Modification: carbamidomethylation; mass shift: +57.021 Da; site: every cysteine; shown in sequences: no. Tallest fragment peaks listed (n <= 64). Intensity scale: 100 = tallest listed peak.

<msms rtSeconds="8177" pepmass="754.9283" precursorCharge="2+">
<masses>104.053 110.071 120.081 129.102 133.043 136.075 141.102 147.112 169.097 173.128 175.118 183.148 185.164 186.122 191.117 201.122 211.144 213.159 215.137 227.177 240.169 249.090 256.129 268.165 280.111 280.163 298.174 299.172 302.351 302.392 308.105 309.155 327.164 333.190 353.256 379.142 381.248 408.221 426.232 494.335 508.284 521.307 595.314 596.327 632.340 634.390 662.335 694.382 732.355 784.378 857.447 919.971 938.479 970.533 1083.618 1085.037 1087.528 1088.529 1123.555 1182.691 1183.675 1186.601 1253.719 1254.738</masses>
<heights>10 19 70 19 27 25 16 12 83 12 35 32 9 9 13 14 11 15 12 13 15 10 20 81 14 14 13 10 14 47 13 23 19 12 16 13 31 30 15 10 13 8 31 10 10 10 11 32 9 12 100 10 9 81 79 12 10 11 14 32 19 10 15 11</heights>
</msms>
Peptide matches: {"SAPAVLLYVSSFVR": "firm"}
Bonds covered: 9 of 13 | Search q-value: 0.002 | Measured neutral mass: 1507.842 Da | Specificity: one end was not made by the enzyme
Ion assignments: 120.081 [imm F] | 136.075 [imm Y] | 141.102 [int. AP-CO] | 169.097 [int. AP] | 175.118 [y1] | 185.164 [int. VL-CO] | 213.159 [int. VL] | 227.177 [int. LL] | 256.129 [b3] | 268.165 [int. PAV] | 299.172 [a4] | 309.155 [b4-H2O] | 327.164 [b4] | 381.248 [int. PAVL] | 408.221 [b5-H2O] | 426.232 [b5] | 494.335 [int. PAVLL] | 508.284 [y4] | 521.307 [b6-H2O] | 595.314 [y5] | 596.327 [y5 isotope] | 634.390 [b7-H2O] | 694.382 [y6] | 857.447 [y7] | 970.533 [y8] | 1083.618 [y9] | 1182.691 [y10] | 1183.675 [y10 isotope] | 1253.719 [y11] | 1254.738 [y11 isotope]

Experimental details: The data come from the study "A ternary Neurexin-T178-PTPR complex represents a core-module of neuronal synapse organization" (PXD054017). Species listed for the study: Mus musculus and Rattus norvegicus. Sample details: material: brain membrane fraction; treatment: none (input membranes); method: Q Exactive HF-X, HCD top25. Digestion: trypsin. Fragmentation method: HCD.